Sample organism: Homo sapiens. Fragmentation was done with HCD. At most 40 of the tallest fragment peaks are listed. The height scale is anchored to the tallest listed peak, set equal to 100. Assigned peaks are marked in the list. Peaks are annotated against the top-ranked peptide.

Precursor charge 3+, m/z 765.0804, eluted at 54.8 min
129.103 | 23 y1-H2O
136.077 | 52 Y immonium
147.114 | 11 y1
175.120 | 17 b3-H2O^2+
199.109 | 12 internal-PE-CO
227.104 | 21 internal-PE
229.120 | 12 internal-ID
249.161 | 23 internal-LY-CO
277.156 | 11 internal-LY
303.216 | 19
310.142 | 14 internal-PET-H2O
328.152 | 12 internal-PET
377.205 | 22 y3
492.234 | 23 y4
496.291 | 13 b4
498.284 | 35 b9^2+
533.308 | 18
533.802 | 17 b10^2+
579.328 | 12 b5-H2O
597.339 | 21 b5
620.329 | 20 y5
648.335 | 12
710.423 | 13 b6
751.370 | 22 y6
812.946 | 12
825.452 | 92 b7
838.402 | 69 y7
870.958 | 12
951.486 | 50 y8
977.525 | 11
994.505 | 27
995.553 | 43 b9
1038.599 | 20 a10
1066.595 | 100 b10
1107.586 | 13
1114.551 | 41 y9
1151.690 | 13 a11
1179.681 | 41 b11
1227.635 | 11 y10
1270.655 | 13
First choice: RLPETIDLGALYLSMKDTEK
Est. probability: 99%
Mods: none
Formula: C101H169N25O33S
Mass error: +6.9 ppm
Share of listed intensity explained: 87%
Backbone bonds with an ion: 14 of 19
Protein: Pleckstrin (PLEK, P08567)
Order not fixed by the main ion series: R1-E4, L8-G9, T18-E19